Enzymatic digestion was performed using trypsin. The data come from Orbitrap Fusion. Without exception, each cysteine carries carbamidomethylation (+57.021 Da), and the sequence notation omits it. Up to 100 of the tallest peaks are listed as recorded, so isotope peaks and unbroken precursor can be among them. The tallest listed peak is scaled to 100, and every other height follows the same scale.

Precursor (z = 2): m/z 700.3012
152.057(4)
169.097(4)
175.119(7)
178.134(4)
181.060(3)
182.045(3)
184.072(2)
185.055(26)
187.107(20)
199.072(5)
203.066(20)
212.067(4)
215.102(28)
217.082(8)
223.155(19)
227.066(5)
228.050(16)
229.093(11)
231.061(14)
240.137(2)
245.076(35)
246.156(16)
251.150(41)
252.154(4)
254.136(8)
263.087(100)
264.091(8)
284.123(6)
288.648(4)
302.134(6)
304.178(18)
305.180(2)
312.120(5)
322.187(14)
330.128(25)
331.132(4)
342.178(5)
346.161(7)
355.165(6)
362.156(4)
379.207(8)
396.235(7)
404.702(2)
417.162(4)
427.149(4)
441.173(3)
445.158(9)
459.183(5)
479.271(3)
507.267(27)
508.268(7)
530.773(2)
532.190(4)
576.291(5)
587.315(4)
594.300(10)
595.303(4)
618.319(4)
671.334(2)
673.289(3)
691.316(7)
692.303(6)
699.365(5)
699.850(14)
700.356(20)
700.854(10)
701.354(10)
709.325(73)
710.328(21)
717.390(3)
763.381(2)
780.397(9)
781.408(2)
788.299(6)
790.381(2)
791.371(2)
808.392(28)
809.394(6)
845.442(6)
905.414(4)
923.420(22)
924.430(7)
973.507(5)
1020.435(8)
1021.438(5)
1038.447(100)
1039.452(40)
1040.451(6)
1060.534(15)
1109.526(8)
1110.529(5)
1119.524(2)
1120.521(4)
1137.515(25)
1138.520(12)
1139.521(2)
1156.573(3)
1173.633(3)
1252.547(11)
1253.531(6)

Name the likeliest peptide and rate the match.
HLAGQSDVDDVDE
Posterior probability: 0.99

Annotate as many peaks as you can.
int(SD-H2O) at 185.055, int(DV-CO) at 187.107, int(SD) at 203.066, int(DV) at 215.102, a2 at 223.155, int(DD) at 231.061, y2-H2O at 245.076, b2 at 251.150, b2 M+1 at 252.154, y2 at 263.087, y2 M+1 at 264.091, int(SDV-H2O) at 284.123, b6-H2O 2+ at 288.648, int(SDV) at 302.134, b3-H2O at 304.178, b3-H2O M+1 at 305.180, b3 at 322.187, int(DVD) at 330.128, int(DVD) M+1 at 331.132, b7-H2O 2+ at 346.161, b7 2+ at 355.165, y3 at 362.156, b4 at 379.207, b8 2+ at 404.702, int(SDVD) at 417.162, int(DVDD) at 445.158, a5 at 479.271, b5 at 507.267, b5 M+1 at 508.268, b6-H2O at 576.291, b6 at 594.300, b6 M+1 at 595.303, b7-H2O at 691.316, b7-NH3 at 692.303, b7 at 709.325, b7 M+1 at 710.328, a8 at 780.397, y7-H2O at 788.299, b8-H2O at 790.381, b8-NH3 at 791.371, b8 at 808.392, b8 M+1 at 809.394, b9-H2O at 905.414, b9 at 923.420, b9 M+1 at 924.430, b10-H2O at 1020.435, b10-H2O M+1 at 1021.438, b10 at 1038.447, b10 M+1 at 1039.452, b10 M+2 at 1040.451, a11 at 1109.526, a11 M+1 at 1110.529, b11 at 1137.515, b11 M+1 at 1138.520, b11 M+2 at 1139.521, b12 at 1252.547

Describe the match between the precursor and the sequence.
The mass error is -1.5 ppm, as the calculated m/z is 700.3022.

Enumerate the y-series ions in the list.
y2 and y3.